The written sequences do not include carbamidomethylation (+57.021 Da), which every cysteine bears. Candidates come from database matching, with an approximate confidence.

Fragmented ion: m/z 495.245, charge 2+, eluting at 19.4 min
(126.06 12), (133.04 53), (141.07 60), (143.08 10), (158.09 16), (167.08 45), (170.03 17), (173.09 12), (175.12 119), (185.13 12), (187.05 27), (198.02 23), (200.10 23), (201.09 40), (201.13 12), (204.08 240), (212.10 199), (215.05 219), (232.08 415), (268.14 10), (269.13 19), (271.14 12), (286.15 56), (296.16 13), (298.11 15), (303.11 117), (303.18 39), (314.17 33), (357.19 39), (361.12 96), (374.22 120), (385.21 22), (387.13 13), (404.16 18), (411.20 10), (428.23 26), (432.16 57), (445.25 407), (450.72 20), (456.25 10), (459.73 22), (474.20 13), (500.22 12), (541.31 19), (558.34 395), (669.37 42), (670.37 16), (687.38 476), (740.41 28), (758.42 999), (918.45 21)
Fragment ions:
y1	175.12
y2	303.18
y3	374.22
y4	445.25
y5	558.34
y6	687.38
y7	758.42
y8	918.45
y8^2	459.73
b2	232.08
b3	303.11
b4	432.16
y1-NH3	158.09
y2-NH3	286.15
y3-NH3	357.19
y4-NH3	428.23
y5-NH3	541.31
y6-H2O	669.37
y7-H2O	740.41
y8-H2O^2	450.72
a2	204.08
a4	404.16
internal AA	143.08
internal AE-CO	173.09
internal IA	185.13
internal AQ	200.10
internal AE	201.09
internal AAQ	271.14
internal AEI-H2O	296.16
internal AEI	314.17
internal CAE	361.12
internal AEIA	385.21
internal CAEI	474.20
C(cam) immonium	133.04
Candidates:
- ACAEIAAQR (99%)
Modified residues: only the fixed ones; Calculated mass: 988.4760 Da; Explained intensity: 85%; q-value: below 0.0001; Residues whose order the peaks leave open: none

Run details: The digest was prepared with trypsin. Setup: Orbitrap Exploris 480, HCD.